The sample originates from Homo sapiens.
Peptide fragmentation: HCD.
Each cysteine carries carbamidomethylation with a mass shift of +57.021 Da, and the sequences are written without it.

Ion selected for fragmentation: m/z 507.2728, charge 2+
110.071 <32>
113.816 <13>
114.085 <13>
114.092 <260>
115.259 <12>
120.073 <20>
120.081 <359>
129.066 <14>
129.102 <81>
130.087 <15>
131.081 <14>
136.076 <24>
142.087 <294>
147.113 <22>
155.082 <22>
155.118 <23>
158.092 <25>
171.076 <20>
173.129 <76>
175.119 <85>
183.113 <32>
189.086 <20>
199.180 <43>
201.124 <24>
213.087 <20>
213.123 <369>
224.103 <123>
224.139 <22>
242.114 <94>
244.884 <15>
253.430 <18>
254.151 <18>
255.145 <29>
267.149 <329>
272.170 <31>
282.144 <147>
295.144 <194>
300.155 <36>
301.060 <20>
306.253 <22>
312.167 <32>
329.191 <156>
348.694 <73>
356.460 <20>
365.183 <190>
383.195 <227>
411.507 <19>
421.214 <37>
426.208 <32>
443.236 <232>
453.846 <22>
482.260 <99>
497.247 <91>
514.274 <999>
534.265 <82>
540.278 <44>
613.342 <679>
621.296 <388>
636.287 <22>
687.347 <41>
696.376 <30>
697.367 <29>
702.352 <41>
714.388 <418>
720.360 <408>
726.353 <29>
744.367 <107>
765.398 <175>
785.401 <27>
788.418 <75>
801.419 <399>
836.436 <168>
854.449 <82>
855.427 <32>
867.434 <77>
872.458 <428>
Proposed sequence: [+42.0106]-VASTVANGPR (prob. 99%)
Molecular formula: C42H72N14O15
Theoretical neutral mass: 1012.5302 Da
Precursor mass error: +0.9 ppm
Protein match: Transmembrane protein 266 (TMEM266, Q2M3C6)
Location: 178-187
Species: Homo sapiens
Precursor neutral mass: 1012.531 Da
Order not shown by the fragments: none
Fragment assignments:
mz,ion
175.119,y_1
272.170,y_2
329.191,y_3
443.236,y_4
514.274,y_5
613.342,y_6
714.388,y_7
801.419,y_8
872.458,y_9
142.087,b_1
213.123,b_2
300.155,b_3
158.092,y_1-NH3
255.145,y_2-NH3
312.167,y_3-NH3
426.208,y_4-NH3
497.247,y_5-NH3
696.376,y_7-H2O
697.367,y_7-NH3
348.694,y_7-H2O^2
854.449,y_9-H2O
855.427,y_9-NH3
282.144,b_3-H2O
383.195,b_4-H2O
482.260,b_5-H2O
114.092,a_1
155.082,internal GP
171.076,internal ST-H2O
173.129,internal TV-CO
183.113,internal TV-H2O
189.086,internal ST
201.124,internal TV